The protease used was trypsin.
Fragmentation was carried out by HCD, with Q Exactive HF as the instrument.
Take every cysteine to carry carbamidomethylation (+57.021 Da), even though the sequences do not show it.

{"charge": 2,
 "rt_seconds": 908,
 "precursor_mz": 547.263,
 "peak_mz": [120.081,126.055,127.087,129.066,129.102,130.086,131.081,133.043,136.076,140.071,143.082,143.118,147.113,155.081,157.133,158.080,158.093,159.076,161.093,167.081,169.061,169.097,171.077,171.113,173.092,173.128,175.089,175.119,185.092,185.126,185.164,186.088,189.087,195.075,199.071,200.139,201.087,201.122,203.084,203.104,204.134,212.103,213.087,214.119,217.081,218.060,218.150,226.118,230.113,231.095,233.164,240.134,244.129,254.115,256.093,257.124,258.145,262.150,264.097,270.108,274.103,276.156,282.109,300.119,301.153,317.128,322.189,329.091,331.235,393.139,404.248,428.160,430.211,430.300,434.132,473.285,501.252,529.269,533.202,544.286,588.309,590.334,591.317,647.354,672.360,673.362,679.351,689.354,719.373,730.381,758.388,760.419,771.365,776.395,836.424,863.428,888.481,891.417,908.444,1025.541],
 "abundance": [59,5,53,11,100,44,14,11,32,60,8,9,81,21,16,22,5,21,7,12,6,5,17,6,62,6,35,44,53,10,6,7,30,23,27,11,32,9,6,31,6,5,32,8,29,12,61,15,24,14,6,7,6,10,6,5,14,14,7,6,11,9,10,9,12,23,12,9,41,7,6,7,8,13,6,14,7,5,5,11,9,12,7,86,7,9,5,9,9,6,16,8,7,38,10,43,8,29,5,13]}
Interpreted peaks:
  147.113 y1
  218.150 y2
  331.235 y3
  430.300 y4
  590.334 y5
  647.354 y6
  776.395 y7
  863.428 y8
  231.095 b2
  129.102 y1-H2O
  130.086 y1-NH3
  200.139 y2-H2O
  201.122 y2-NH3
  758.388 y7-H2O
  213.087 b2-H2O
  300.119 b3-H2O
  203.104 a2
  256.093 int(SEG-H2O)
  274.103 int(SEG)
  317.128 int(GCV)
  430.211 int(GCVL)
  434.132 int(SEGC)
  133.043 imm. C(cam)
Best match: ETSEGCVLAK
Posterior probability: 99%
Not ruled out: none in contention
Elemental formula: C44H76N12O18S; Cleavages seen: 8 of 9